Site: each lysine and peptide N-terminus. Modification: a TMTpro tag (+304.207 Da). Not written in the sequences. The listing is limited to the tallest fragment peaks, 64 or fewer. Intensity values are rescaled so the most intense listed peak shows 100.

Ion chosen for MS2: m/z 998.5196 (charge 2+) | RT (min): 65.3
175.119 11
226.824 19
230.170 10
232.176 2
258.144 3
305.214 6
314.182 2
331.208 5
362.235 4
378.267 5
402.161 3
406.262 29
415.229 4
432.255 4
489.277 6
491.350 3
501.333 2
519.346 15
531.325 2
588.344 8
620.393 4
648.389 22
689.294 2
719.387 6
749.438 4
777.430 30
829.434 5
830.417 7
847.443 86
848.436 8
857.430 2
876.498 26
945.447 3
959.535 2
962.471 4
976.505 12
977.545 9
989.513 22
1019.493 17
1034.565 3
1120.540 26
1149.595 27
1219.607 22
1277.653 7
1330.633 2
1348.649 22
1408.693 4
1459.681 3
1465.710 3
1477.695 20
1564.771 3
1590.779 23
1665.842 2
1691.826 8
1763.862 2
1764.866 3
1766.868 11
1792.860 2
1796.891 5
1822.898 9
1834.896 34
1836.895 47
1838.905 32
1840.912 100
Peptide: TLEEVTGDQMGVTGVR, confident, 99%
Monoisotopic mass: 1995.0267 Da
Precursor error: -1.1 ppm
Bond coverage: 14 of 15
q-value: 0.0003
Peak assignments:
175.119 11 y1
226.824 19 unassigned
230.170 10 unassigned
232.176 2 unassigned
258.144 3 internal VTG
305.214 6 intact tag
314.182 2 y3-17
331.208 5 y3
362.235 4 unassigned
378.267 5 a1
402.161 3 internal TGDQ
406.262 29 b1
415.229 4 y4-17
432.255 4 y4
489.277 6 unassigned
491.350 3 a2
501.333 2 b2-18
519.346 15 b2
531.325 2 y5
588.344 8 y6
620.393 4 a3
648.389 22 b3
689.294 2 unassigned
719.387 6 y7
749.438 4 a4
777.430 30 b4
829.434 5 y8-18
830.417 7 y8-17
847.443 86 y8
848.436 8 unassigned
857.430 2 unassigned
876.498 26 b5
945.447 3 y9-17
959.535 2 b6-18
962.471 4 y9
976.505 12 unassigned
977.545 9 b6
989.513 22 precursor-18^2+
1019.493 17 y10
1034.565 3 b7
1120.540 26 y11
1149.595 27 b8
1219.607 22 y12
1277.653 7 b9
1330.633 2 y13-18
1348.649 22 y13
1408.693 4 b10
1459.681 3 y14-18
1465.710 3 b11
1477.695 20 y14
1564.771 3 b12
1590.779 23 y15
1665.842 2 b13
1691.826 8 unassigned
1763.862 2 unassigned
1764.866 3 unassigned
1766.868 11 unassigned
1792.860 2 unassigned
1796.891 5 unassigned
1822.898 9 unassigned
1834.896 34 unassigned
1836.895 47 unassigned
1838.905 32 unassigned
1840.912 100 unassigned

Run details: The enzyme used for digestion was trypsin. Mass spectrometer: Orbitrap Fusion Lumos.